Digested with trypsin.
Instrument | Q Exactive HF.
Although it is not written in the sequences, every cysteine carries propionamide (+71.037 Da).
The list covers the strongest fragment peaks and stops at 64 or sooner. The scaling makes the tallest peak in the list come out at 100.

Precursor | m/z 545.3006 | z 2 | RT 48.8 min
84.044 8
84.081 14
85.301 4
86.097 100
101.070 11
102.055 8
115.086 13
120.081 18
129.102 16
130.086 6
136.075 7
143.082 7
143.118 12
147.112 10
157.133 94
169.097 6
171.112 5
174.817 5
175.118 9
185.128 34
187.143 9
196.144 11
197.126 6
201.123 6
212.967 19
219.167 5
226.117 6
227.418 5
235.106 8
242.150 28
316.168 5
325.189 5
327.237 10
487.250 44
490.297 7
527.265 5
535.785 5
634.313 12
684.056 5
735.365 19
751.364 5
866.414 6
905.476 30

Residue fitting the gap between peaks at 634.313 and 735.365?
Taking the difference yields 101.052, in agreement with threonine (T), residue mass 101.048.

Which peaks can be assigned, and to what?
  84.04 imm Q-NH3
  84.08 imm K-NH3
  86.10 imm L/I
  101.07 imm Q
  120.08 imm F
  129.10 y1-H2O+
  130.09 y1-NH3+
  143.12 int(IG-CO)
  147.11 y1+
  157.13 a2+
  171.11 int(IG)
  185.13 b2+
  226.12 int(PQ)
  242.15 b3+
  487.25 y4+
  634.31 y5+
  735.37 y6+
  905.48 y8+

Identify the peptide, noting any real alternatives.
AIGITFPQDK
Confidence: confident, 99%

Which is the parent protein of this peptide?
Trans-1,2-dihydrobenzene-1,2-diol dehydrogenase (DHDH, Q148L6), residues 325 to 334.